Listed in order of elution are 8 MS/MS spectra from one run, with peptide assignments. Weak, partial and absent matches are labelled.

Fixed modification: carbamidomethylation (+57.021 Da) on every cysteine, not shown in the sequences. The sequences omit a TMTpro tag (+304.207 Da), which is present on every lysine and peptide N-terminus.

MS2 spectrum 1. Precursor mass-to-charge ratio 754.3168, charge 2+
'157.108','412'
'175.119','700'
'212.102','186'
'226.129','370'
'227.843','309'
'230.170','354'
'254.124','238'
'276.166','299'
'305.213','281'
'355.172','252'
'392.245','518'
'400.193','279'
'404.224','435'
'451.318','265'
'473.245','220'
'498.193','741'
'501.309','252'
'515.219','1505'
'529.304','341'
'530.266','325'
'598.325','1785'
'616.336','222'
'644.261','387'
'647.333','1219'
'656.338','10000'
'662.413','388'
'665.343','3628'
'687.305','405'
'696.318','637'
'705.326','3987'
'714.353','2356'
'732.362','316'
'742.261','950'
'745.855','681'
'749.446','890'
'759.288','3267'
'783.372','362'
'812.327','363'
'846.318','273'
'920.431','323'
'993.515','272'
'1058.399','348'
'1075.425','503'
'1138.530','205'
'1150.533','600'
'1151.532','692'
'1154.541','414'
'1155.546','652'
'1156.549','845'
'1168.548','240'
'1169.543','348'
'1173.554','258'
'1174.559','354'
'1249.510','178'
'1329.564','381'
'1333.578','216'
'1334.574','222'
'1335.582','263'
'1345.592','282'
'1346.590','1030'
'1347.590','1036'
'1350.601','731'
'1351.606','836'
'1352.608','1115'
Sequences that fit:
1. SHS(ph)PSGS(ph)QTR (good, 95%)
Assigned peaks: y1-H2O+ at 157.11, y1+ at 175.12, y2+ at 276.17, tag ion at 305.21, b1+ at 392.25, y3+ at 404.22, y4-H3PO4+ at 473.25, a2+ at 501.31, b2+ at 529.30, y5-H3PO4+ at 530.27, b3-H3PO4+ at 598.33, parent-H3PO4++ at 705.33, y7-H3PO4+ at 714.35, y7+ at 812.33

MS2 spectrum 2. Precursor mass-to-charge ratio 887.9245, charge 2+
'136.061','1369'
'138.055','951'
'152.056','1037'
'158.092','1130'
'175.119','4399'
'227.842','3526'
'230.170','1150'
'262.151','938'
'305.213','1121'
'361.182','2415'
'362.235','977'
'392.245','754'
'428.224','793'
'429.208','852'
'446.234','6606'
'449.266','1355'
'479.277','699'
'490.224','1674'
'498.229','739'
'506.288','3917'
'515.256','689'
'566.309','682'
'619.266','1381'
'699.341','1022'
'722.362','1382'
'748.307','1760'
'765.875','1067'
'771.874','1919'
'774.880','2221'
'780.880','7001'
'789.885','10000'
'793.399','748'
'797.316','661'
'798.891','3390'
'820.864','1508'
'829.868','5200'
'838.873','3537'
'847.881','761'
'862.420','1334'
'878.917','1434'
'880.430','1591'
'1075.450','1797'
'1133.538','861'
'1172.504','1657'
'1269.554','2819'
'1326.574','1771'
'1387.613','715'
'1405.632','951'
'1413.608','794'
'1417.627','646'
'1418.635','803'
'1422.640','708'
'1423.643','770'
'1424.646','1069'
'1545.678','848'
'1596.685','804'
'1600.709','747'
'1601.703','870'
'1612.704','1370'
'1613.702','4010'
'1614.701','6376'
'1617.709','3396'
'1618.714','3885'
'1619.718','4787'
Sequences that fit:
1. GSGPPPTEEEEGER (firm, 99%)
Assigned peaks: y1-NH3+ at 158.09, y1+ at 175.12, tag ion at 305.21, y3+ at 361.18, b1+ at 362.24, b2+ at 449.27, y4+ at 490.22, b3+ at 506.29, y5+ at 619.27, y6+ at 748.31, parent-H2O++ at 878.92, y9+ at 1075.45, y10+ at 1172.50, y11+ at 1269.55, y12+ at 1326.57, y13+ at 1413.61

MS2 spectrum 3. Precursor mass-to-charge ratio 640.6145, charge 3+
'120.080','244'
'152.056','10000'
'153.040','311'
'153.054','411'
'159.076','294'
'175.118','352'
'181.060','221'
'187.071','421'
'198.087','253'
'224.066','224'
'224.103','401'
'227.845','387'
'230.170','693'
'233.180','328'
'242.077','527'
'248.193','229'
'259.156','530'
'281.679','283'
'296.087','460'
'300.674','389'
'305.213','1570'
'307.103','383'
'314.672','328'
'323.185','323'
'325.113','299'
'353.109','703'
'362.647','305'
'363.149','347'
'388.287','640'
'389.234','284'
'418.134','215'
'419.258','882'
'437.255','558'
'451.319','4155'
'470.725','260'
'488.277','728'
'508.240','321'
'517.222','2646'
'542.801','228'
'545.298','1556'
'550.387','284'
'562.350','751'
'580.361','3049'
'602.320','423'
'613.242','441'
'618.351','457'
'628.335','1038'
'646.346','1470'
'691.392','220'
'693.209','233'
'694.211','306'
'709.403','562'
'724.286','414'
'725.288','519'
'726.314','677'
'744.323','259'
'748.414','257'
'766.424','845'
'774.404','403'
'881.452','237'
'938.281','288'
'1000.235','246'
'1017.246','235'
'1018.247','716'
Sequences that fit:
1. NS(ph)GTQS(ph)DGEEK (firm, 98%)
Assigned peaks: y2-H2O++ at 281.68, tag ion at 305.21, b1+ at 419.26, y1+ at 451.32, b2-H3PO4+ at 488.28, b3-H3PO4+ at 545.30, y2-H2O+ at 562.35, y2+ at 580.36, b4-H3PO4+ at 646.35, y3-H2O+ at 691.39, y3+ at 709.40, b4-H2O+ at 726.31, b4+ at 744.32, y4-H2O+ at 748.41, y4+ at 766.42, b5-H3PO4+ at 774.40, y5+ at 881.45

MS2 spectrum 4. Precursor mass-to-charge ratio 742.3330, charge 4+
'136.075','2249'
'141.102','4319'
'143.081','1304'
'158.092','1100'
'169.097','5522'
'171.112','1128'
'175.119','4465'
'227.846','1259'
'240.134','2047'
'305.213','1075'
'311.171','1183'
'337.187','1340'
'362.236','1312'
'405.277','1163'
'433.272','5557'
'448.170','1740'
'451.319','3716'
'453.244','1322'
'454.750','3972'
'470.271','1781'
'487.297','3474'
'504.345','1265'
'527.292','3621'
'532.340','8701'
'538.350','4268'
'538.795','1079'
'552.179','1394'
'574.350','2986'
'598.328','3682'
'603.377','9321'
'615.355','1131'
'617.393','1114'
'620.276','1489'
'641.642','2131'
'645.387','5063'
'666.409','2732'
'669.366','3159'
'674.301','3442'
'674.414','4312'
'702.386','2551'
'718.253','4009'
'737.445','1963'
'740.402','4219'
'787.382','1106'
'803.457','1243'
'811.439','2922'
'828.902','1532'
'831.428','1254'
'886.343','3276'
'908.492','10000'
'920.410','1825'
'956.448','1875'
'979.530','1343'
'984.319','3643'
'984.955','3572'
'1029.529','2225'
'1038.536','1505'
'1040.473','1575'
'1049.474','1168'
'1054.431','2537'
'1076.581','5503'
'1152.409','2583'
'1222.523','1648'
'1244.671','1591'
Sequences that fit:
1. GAVAAEGAS(ph)DT(ph)EREEPTESQGLAAR (firm, 98%)
Assigned peaks: y1-NH3+ at 158.09, y1+ at 175.12, tag ion at 305.21, b1+ at 362.24, a2+ at 405.28, b2+ at 433.27, y5-NH3+ at 470.27, y5+ at 487.30, a3+ at 504.35, b3+ at 532.34, y6-NH3+ at 598.33, b4+ at 603.38, y6+ at 615.36, b5+ at 674.41, y7+ at 702.39, b6+ at 803.46, y8+ at 831.43, b15-H3PO4++ at 920.41, y10+ at 1029.53

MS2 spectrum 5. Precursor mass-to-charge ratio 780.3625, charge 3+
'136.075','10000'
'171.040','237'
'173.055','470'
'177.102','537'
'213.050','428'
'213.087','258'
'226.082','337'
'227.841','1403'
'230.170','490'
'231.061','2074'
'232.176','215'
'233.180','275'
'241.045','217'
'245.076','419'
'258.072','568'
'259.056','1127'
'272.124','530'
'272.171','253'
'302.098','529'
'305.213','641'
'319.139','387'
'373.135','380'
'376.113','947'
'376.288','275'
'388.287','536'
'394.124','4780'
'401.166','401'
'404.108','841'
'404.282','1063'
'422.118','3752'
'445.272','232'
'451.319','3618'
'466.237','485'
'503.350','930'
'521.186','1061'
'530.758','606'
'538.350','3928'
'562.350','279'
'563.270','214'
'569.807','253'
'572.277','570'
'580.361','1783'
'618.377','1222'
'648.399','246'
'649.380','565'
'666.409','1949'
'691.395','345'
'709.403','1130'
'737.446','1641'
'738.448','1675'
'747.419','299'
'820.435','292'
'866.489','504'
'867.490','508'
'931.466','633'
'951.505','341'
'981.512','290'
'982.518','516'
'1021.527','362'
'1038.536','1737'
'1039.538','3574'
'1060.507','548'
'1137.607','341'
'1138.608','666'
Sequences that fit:
1. VVDES(ph)DETENQEEK (firm, 99%)
Assigned peaks: tag ion at 305.21, a1+ at 376.29, b1+ at 404.28, y1+ at 451.32, b2+ at 503.35, y2-H2O+ at 562.35, y2+ at 580.36, b3+ at 618.38, y3-H2O+ at 691.40, y3+ at 709.40, b4+ at 747.42, y4-NH3+ at 820.44, b6-H3PO4+ at 931.47, y5+ at 951.51, b7-H3PO4+ at 1060.51

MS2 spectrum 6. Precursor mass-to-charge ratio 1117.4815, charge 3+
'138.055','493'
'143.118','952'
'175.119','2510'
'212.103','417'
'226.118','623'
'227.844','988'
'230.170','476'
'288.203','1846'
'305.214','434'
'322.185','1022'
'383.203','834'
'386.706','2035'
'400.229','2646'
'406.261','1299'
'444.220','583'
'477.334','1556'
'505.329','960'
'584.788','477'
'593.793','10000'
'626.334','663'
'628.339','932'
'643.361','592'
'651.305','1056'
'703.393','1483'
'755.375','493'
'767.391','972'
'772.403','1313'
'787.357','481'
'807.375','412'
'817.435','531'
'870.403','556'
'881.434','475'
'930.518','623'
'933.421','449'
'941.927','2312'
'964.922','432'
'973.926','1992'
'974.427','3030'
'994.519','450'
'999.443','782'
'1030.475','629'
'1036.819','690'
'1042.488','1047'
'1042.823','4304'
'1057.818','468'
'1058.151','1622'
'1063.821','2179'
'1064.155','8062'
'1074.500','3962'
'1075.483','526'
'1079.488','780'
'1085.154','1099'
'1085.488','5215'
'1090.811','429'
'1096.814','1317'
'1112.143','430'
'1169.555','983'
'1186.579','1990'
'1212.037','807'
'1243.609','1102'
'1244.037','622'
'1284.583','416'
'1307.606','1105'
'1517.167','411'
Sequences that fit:
1. TVM(ox)DGGLES(ph)DGPNM(ox)TENGLEDESRPQR (fair, 70%)
2. TVM(ox)DGGLESDGPNM(ox)T(ph)ENGLEDESRPQR (speculative, 15%)
Assigned peaks for the first candidate: y1+ at 175.12, tag ion at 305.21, y5++ at 322.19, y3-NH3+ at 383.20, y6++ at 386.71, y3+ at 400.23, b1+ at 406.26, y7++ at 444.22, a2+ at 477.33, b2+ at 505.33, y10-H2O++ at 584.79, y10++ at 593.79, y5-NH3+ at 626.33, y5+ at 643.36, b4-CH4SO+ at 703.39, y6-NH3+ at 755.38, b4+ at 767.39, y6+ at 772.40, b6-CH4SO+ at 817.44, y7-NH3+ at 870.40, b6+ at 881.43, b7-CH4SO+ at 930.52, y17-NH3++ at 964.92, b7+ at 994.52, y8-NH3+ at 999.44, y10-NH3+ at 1169.56, y10+ at 1186.58, b10-H3PO4+ at 1307.61

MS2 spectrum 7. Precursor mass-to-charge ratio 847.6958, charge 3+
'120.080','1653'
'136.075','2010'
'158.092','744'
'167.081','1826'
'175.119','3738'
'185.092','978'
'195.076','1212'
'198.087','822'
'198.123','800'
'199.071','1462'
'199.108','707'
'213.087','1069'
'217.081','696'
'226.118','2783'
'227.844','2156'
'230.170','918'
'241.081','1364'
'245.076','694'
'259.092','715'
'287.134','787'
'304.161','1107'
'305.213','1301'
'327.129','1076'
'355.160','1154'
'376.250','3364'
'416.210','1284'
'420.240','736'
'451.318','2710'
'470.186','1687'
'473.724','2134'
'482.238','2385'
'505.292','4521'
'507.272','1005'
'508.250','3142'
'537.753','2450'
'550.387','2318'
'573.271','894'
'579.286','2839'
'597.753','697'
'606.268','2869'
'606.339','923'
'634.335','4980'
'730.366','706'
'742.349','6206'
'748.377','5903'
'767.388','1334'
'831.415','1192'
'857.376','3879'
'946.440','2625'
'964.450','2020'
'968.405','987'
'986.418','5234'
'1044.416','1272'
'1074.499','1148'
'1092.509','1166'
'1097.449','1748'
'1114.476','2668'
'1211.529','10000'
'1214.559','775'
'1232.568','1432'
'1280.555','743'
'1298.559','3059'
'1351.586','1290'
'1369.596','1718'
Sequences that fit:
1. AEENT(ph)DQASPQEDYAGFER (firm, 99%)
Assigned peaks: F immonium at 120.08, Y immonium at 136.08, y1-NH3+ at 158.09, internal-SP-H2O at 167.08, y1+ at 175.12, internal-SP at 185.09, internal-ED-CO at 217.08, y3++ at 226.12, internal-EE-H2O at 241.08, internal-ED at 245.08, internal-EE at 259.09, y2-NH3+ at 287.13, y2+ at 304.16, tag ion at 305.21, internal-PQE at 355.16, b1+ at 376.25, internal-PQED at 470.19, b2+ at 505.29, y4+ at 508.25, y5+ at 579.29, y10-NH3++ at 597.75, y10++ at 606.27, a3+ at 606.34, b3+ at 634.34, b4-H2O+ at 730.37, y6+ at 742.35, b4+ at 748.38, b5-H3PO4+ at 831.42, y7+ at 857.38, b6-H3PO4+ at 946.44, y8-H2O+ at 968.41, y8+ at 986.42, b6+ at 1044.42, b7-H3PO4+ at 1074.50, y9-NH3+ at 1097.45, y9+ at 1114.48, y10+ at 1211.53, b9-H3PO4+ at 1232.57, y11-H2O+ at 1280.56, y11+ at 1298.56, y12-H2O+ at 1351.59, y12+ at 1369.60

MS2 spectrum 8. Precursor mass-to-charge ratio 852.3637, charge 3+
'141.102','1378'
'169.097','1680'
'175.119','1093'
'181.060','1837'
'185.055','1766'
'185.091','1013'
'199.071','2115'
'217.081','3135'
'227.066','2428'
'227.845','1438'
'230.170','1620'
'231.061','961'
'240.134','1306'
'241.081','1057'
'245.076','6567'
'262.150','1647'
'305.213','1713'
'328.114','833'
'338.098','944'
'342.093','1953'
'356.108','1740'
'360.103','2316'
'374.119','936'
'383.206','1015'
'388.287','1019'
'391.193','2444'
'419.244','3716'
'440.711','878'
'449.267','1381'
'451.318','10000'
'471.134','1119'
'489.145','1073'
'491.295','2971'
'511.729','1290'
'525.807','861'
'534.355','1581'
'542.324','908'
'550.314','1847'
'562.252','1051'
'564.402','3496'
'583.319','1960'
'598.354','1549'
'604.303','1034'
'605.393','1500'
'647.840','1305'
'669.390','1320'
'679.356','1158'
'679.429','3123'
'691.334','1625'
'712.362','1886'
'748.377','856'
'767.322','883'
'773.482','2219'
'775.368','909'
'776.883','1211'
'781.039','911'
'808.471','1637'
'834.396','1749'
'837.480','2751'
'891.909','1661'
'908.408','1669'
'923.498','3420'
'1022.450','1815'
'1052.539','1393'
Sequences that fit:
1. GSTES(ph)CNTT(ph)TEDEDLK (tentative, 45%)
2. GSTES(ph)CNTTT(ph)EDEDLK (tentative, 45%)
3. GSTES(ph)CNT(ph)TTEDEDLK (speculative, 5%)
Assigned peaks for the first candidate: tag ion at 305.21, internal-DED-H2O at 342.09, internal-EDE-H2O at 356.11, internal-DED at 360.10, internal-EDE at 374.12, b2+ at 449.27, y1+ at 451.32, internal-EDED at 489.15, b3+ at 550.31, y2+ at 564.40, b4+ at 679.36, y3+ at 679.43, b5-H3PO4+ at 748.38, y4+ at 808.47, b6-H3PO4+ at 908.41, y5+ at 923.50, b7-H3PO4+ at 1022.45, y6+ at 1052.54

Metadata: Sampled organism(s): Homo sapiens. Cell pellets lysed in guanidine HCl, reduced, alkylated, LysC/trypsin digested, TMTpro 18-plex labelled and pooled; TiO2 phosphopeptide enrichment with flow-through kept; high-pH reversed-phase fractionation; Orbitrap LC-MS/MS with HCD MS2. The sample: method: TMTpro 18-plex, Orbitrap HCD MS2. Digestion enzyme: trypsin. The fragments were produced by HCD.